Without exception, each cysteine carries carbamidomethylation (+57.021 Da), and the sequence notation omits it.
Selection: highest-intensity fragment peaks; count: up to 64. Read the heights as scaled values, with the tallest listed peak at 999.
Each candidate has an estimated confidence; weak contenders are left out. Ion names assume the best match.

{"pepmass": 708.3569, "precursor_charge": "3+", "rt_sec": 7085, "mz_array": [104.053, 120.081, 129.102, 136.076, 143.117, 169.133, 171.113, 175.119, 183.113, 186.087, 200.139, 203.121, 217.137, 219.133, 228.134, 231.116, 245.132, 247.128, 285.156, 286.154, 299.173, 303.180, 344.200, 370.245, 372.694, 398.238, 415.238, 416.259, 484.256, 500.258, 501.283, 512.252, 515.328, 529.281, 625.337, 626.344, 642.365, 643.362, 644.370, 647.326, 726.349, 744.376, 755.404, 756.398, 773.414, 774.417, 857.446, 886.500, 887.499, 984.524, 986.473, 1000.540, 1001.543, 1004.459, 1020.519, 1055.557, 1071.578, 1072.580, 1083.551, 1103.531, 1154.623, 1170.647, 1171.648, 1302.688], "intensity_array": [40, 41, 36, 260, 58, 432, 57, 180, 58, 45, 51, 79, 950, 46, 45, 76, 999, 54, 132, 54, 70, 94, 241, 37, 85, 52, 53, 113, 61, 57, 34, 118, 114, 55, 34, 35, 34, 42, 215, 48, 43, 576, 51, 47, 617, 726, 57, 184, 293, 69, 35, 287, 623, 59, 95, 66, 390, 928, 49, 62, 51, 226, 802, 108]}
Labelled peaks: y1 +R at 175.119; y5 at 500.258; y6 +F at 647.326; y7 +P at 744.376; y7^2+ at 372.694; y8 +L at 857.446; y9 +Y at 1020.519; b9 at 1004.459; b10 +V at 1103.531; b7-H2O at 726.349; b9-H2O at 986.473; immonium F at 120.081; immonium Y at 136.076
Rank 1: ENKGSIDPYVYLPFGNGPR
Conf.: fairly confident, 90%
Mods: none
Formula: C97H143N25O29
Theoretical neutral mass: 2122.0484 Da
Error: +0.2 ppm
Backbone bonds with an ion: 7 of 18
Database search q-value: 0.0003
Neutral mass: 2122.049 Da
Residues the ladder does not order: E1-Y9, G15-P18

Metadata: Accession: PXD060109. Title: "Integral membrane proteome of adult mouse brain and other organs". Sampled organism(s): Mus musculus. Recorded for this sample: genotype: wild type; material: intestine; extract: integral membrane fraction (carbonate-extracted); time: adult. The protease here was trypsin.